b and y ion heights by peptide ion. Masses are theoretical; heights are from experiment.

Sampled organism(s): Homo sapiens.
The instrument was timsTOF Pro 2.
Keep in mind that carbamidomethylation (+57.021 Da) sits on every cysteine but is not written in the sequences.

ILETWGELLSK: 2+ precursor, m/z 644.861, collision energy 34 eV
227.175|0.34 "b2"
347.229|1.00 "y3"
356.218|0.16 "b3"
460.313|0.39 "y4"
589.356|0.74 "y5"
646.377|0.65 "y6"
700.366|0.56 "b6"
832.456|0.64 "y7"
933.504|0.34 "y8"
942.493|0.51 "b8"
1062.547|0.84 "y9"
1175.631|0.76 "y10"

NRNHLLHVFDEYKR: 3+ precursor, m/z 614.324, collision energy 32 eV
271.151|0.08 "b2"
318.172|0.49 "b5(2+)"
374.714|0.29 "b6(2+)"
385.194|0.07 "b3"
443.244|1.00 "b7(2+)"
466.277|0.07 "y3"
478.745|0.23 "y7(2+)"
492.778|0.27 "b8(2+)"
522.253|0.37 "b4"
547.275|0.24 "y8(2+)"
566.312|0.29 "b9(2+)"
595.320|0.36 "y4"
635.337|0.29 "b5"
660.359|0.24 "y10(2+)"
688.347|0.32 "b11(2+)"
710.347|0.09 "y5"
748.421|0.58 "b6"
857.415|0.41 "y6"
885.480|0.26 "b7"
956.484|0.21 "y7"
1093.542|0.26 "y8"

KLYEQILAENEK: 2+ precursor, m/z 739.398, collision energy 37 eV
276.155|0.49 "y2"
390.198|0.53 "y3"
405.250|0.35 "b3"
519.241|0.81 "y4"
590.278|0.39 "y5"
662.351|0.62 "b5"
703.362|0.59 "y6"
816.446|0.15 "y7"
888.519|0.32 "b7"
944.505|1.00 "y8"
959.556|0.35 "b8"
1073.547|0.57 "y9"
1088.599|0.15 "b9"
1236.611|0.53 "y10"
1349.695|0.72 "y11"

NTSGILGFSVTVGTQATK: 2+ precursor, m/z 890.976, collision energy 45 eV
248.160|0.92 "y2"
319.198|0.55 "y3"
360.151|0.82 "b4"
447.256|0.33 "y4"
473.235|0.56 "b5"
548.304|0.23 "y5"
586.320|0.46 "b6"
605.325|1.00 "y6"
643.341|0.33 "b7"
704.394|0.23 "y7"
790.409|0.41 "b8"
805.441|0.70 "y8"
877.441|0.49 "b9"
904.510|0.10 "y9"
991.542|0.84 "y10"
1138.610|0.90 "y11"
1195.632|0.85 "y12"
1308.716|0.64 "y13"
1334.695|0.11 "b14"
1421.800|0.37 "y14"
1478.821|0.28 "y15"
1565.853|0.26 "y16"